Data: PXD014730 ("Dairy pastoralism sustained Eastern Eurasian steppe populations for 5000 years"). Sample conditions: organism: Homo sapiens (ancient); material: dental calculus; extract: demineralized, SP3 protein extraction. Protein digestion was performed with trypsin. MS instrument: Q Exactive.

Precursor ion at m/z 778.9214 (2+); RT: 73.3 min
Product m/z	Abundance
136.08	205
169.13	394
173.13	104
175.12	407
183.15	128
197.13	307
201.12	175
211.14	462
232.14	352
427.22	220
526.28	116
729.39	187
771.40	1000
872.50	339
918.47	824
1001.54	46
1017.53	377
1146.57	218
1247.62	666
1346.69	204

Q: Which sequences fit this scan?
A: IPVTEVFPVVEDGR
Conf.: confident, 99%

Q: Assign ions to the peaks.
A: y(1) at 175.12, y(2) at 232.14, y(7) at 771.40, y(8) at 918.47, y(9) at 1017.53, y(10) at 1146.57, y(11) at 1247.62, y(12) at 1346.69, b(2) at 211.14, a(2) at 183.15, internal-PV-CO at 169.13, internal-VT-CO at 173.13, internal-PV at 197.13, internal-VT at 201.12, internal-PVTE at 427.22, internal-PVTEV at 526.28

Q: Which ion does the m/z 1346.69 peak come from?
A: The peak at m/z 1346.69 is y(12): the last 12 residues (VTEVFPVVEDGR), charge 1+.

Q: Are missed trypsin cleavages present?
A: No.